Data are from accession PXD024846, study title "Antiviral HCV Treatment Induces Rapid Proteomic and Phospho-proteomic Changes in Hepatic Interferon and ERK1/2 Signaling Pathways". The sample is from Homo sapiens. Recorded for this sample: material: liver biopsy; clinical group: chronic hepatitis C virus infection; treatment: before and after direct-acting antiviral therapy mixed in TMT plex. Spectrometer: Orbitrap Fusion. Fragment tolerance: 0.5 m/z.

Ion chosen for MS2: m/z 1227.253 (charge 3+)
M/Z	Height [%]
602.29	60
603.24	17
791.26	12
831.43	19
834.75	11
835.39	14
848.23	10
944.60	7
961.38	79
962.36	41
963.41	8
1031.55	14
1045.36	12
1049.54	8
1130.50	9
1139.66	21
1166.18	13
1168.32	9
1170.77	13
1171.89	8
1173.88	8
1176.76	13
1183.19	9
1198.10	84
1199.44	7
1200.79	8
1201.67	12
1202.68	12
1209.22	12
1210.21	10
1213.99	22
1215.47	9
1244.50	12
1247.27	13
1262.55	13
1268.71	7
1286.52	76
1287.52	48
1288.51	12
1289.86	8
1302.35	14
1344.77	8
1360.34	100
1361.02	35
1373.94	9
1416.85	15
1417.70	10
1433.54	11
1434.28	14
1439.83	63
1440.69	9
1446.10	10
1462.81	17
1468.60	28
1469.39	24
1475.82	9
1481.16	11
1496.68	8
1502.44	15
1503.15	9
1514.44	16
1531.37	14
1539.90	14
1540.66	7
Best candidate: unassigned
Neutral mass: 3678.737 Da